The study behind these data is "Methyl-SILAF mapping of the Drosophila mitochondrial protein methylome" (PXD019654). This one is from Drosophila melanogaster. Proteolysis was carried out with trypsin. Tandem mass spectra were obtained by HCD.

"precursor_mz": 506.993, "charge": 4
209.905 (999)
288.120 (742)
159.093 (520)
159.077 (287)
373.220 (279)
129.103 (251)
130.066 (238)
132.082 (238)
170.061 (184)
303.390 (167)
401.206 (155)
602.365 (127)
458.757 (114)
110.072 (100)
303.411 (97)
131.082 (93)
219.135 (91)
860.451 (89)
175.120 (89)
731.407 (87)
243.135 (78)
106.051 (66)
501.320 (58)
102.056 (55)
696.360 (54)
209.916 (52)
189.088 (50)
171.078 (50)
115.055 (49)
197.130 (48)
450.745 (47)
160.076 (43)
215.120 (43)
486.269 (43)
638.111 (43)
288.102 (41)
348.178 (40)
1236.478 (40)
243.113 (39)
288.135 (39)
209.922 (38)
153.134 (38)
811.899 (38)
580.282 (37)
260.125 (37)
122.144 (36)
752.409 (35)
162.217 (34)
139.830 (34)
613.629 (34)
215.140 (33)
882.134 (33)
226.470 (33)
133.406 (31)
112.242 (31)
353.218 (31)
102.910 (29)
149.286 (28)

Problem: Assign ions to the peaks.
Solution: imm(E) (102.06); imm(H) (110.07); imm(W) (159.09); y1 (175.12); b2 (288.14); y3 (373.22); y4 (501.32); y5 (602.37); y16+++ (613.63); y11++ (696.36); y6 (731.41); y14++ (811.90); y7 (860.45)

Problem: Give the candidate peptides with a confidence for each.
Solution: WTDGSSHKEHEETKPTR
Chance of being right: 99%